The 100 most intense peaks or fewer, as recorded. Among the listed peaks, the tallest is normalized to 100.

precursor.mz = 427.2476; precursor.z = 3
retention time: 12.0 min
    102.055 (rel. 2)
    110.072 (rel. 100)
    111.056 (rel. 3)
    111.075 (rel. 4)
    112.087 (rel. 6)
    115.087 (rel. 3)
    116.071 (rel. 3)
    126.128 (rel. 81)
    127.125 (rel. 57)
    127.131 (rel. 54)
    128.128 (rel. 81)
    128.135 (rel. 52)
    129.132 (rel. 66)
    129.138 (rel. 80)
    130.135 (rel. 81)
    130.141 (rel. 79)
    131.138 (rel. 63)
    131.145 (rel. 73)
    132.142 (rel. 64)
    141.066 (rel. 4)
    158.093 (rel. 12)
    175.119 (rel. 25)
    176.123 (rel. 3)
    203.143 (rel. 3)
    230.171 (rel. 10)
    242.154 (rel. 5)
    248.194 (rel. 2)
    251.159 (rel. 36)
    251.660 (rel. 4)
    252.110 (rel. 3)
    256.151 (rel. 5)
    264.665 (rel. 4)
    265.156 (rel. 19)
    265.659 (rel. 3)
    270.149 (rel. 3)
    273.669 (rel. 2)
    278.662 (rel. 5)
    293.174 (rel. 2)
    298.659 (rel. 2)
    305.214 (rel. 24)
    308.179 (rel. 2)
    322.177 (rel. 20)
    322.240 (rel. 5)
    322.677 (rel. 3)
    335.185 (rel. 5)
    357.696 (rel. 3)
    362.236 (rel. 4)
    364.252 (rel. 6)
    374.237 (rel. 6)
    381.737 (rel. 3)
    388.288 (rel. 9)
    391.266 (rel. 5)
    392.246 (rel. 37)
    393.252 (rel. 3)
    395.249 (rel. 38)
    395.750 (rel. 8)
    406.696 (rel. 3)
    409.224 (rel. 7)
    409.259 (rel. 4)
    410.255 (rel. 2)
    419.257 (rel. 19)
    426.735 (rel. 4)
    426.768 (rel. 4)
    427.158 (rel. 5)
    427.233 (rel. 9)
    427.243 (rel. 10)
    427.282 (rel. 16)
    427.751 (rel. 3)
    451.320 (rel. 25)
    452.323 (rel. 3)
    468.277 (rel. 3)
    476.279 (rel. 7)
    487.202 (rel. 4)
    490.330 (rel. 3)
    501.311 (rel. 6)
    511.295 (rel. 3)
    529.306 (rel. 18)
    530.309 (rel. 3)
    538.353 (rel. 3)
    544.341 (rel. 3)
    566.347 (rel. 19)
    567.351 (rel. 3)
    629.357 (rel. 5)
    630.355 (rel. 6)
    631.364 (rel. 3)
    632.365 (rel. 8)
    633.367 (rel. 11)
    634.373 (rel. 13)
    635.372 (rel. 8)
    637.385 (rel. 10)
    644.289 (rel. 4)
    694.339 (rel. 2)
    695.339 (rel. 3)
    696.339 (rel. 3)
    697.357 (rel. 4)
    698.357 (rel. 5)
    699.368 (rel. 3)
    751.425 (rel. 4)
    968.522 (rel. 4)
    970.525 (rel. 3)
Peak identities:
110.072  immonium H
128.128  reporter
126.128  reporter
130.135  reporter
129.138  reporter
130.141  reporter
131.145  reporter
129.132  reporter
132.142  reporter
131.138  reporter
127.125  reporter
127.131  reporter
128.135  reporter
392.246  b1
451.320  y1
305.214  intact tag
322.177  b4 2+
265.156  b2 2+
566.347  y2
529.306  b2
637.385  y3
427.243  p 3+
364.252  a1
501.311  a2
256.151  b2-H2O 2+
111.075  immonium H M+1
751.425  y5
393.252  b1 M+1
252.110  internal HGG
567.351  y2 M+1
511.295  b2-H2O
265.659  b2 2+ M+1
452.323  y1 M+1
530.309  b2 M+1
322.677  b4 2+ M+1
357.696  b5 2+
Rank 1: [+304.2071]-SHGGADK[+304.2071]
Estimated probability: 75%
Other possibilities: anything else - 25%
Measured neutral mass: 1278.721 Da

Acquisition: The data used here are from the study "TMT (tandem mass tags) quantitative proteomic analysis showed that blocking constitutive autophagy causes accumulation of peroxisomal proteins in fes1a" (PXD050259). Sample from Arabidopsis thaliana. The sample: material: seedlings; medium: MS solid medium. The protein sample was treated with trypsin for digestion. MS/MS on Q Exactive HF, fragmentation by HCD.